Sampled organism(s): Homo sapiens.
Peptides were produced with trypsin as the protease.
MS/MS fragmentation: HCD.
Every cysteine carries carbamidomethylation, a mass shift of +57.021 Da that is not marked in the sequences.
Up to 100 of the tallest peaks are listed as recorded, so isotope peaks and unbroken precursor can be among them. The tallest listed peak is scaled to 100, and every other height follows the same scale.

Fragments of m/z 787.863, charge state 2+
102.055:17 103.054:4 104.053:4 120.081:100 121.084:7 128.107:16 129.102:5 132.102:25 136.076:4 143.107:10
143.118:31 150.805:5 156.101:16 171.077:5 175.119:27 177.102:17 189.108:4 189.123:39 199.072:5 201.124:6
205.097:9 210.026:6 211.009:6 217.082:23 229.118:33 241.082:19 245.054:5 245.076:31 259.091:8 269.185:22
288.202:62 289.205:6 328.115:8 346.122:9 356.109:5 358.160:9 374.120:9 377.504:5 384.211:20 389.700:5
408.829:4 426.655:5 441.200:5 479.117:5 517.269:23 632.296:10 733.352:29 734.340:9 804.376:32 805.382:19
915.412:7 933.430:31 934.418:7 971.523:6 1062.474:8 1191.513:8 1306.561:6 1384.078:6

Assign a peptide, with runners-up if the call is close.
[Acetyl]-LLDEEEATDNDLR
Chance of being right: 99%

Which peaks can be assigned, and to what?
102.06 → E immonium
128.11 → a1
156.10 → b1
175.12 → y1
269.19 → b2
288.20 → y2
289.21 → y2+i
356.11 → int. DEE-H2O
358.16 → int. LDE
374.12 → int. DEE
384.21 → b3
517.27 → y4
632.30 → y5
733.35 → y6
804.38 → y7
805.38 → y7+i
915.41 → y8-H2O
933.43 → y8
1062.47 → y9
1191.51 → y10
1306.56 → y11

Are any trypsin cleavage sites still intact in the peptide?
No missed sites.

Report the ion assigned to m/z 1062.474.
m/z 1062.474: y9, the last 9 residues (EEATDNDLR), charge 1+.

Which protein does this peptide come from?
Programmed cell death 6-interacting protein (PDCD6IP, Q8WUM4), residues 457 to 469.